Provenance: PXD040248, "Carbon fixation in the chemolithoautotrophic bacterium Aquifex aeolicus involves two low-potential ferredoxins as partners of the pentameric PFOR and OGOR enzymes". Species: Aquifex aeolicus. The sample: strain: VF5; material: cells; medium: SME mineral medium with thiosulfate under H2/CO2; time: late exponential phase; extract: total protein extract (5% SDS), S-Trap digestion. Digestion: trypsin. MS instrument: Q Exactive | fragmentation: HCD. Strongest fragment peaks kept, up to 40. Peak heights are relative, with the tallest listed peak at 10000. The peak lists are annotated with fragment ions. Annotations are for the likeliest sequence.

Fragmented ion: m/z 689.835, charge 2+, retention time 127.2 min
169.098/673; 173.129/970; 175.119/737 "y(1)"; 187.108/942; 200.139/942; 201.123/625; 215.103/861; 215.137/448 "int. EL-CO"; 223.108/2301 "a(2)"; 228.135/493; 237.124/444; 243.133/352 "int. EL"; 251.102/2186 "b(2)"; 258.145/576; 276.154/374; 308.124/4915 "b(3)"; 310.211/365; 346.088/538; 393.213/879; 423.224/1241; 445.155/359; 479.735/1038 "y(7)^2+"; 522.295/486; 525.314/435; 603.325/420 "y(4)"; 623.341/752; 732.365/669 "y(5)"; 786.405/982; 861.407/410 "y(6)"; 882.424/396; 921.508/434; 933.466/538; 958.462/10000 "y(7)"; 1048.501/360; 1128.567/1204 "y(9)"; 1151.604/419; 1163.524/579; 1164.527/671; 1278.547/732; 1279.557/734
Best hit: SYGIPEELWER
Match confidence: 99%
Calculated mass: 1377.6565 Da; Explained intensity: 58%; Protein's organism: Aquifex aeolicus
Probably co-isolated: VDDDFYTVFEK (2+), giving 215.103: b(2) | 276.154: y(2) | 423.224: y(3) | 445.155: b(4) | 522.295: y(4) | 623.341: y(5) | 786.405: y(6) | 933.466: y(7) | 1048.501: y(8) | 1163.524: y(9) | 1278.547: y(10)